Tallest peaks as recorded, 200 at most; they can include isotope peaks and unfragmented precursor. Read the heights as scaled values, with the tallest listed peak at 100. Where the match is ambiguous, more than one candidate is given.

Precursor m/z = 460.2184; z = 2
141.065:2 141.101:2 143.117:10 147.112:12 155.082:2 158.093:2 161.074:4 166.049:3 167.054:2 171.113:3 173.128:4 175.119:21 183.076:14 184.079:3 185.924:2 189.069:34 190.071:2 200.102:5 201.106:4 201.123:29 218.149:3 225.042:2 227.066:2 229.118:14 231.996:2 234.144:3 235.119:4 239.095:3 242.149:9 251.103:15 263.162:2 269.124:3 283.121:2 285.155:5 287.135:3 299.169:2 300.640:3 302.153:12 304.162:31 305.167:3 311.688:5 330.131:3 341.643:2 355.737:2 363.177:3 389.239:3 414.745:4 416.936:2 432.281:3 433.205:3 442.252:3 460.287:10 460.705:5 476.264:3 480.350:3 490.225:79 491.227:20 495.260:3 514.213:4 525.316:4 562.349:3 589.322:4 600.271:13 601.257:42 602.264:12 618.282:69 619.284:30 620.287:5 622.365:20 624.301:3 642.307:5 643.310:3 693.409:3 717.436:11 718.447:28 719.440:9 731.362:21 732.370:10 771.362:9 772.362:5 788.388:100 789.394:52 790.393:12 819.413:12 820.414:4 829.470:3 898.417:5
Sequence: MGLQGEER
Est. probability: 0.99
Calculated monoisotopic mass: 918.4229 Da
Error: -0.7 ppm
Explained intensity: 66%
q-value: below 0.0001
Precursor neutral mass: 918.422 Da
Order not shown by the fragments: none
Peak assignments: y1 +R 175.12, y2 +E 304.16, y3 +E 433.21, y4 +G 490.23, y5 +Q 618.28, y6 +L 731.36, y7 +G 788.39, b2 +MG 189.07, b3 +L 302.15, y1-NH3 158.09, y2-NH3 287.14, y5-H2O 600.27, y5-NH3 601.26, y5-H2O++ 300.64, y7-NH3 771.36, a2 161.07, int GL-CO 143.12, int GL 171.11, int LQ 242.15, int GLQ 299.17, b2 isotope 190.07, y2 isotope 305.17, y4 isotope 491.23, y5-NH3 isotope 602.26, y5 isotope 619.28, y5 2nd isotope 620.29, y6 isotope 732.37, y7-NH3 isotope 772.36, y7 isotope 789.39, y7 2nd isotope 790.39

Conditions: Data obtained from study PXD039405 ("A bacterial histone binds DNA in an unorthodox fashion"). The digestion used trypsin. For these spectra the fragmentation method was HCD.